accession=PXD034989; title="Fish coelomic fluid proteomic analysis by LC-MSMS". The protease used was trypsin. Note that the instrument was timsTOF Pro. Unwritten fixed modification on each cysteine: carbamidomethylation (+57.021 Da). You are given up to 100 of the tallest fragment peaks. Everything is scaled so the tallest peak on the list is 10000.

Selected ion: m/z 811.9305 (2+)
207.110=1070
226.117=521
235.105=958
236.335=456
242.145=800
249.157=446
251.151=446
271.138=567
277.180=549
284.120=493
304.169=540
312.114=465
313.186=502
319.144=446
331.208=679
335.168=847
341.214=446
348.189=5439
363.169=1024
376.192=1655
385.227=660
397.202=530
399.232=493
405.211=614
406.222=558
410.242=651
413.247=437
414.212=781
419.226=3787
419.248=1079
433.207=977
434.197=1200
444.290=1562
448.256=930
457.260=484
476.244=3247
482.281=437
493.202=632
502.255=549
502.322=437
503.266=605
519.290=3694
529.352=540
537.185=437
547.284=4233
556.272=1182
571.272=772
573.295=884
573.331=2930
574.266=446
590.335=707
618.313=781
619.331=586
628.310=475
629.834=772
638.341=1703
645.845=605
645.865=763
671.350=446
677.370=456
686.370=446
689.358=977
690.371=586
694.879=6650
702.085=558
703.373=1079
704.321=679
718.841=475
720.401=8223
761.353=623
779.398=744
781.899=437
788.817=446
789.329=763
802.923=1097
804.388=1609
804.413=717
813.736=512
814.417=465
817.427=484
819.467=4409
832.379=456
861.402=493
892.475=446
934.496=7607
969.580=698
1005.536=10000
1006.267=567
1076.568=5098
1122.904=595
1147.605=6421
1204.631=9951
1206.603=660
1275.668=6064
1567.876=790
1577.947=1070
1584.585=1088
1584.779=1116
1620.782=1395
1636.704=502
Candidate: AYLAGAAADVFEIGVR [almost certain]
Elemental formula: C74H115N19O22 | Error: +0.0 ppm | Matched intensity: 71%
Fragment matches:
ion	m/z
y9	1005.536
y12	1204.631
y6	720.401
y8	934.496
y14 2+	694.879
y11	1147.605
y13	1275.668
b3	348.189
y10	1076.568
y7	819.467
b6	547.284
b4	419.226
a6	519.290
b5	476.244
y5	573.331
y13 2+	638.341
b9	804.388
y4	444.290
precursor-H2O 2+	802.923
y6-NH3	703.373
a2	207.110
int. ADVF	433.207
b8	689.358
b2	235.105
a5	448.256
b7	618.313
y13-NH3 2+	629.834
y3	331.208
int. YLAG	405.211
y9 2+	503.266
int. AGAA	271.138
int. LAGA	313.186
b8-H2O	671.350
y14-NH3 2+	686.370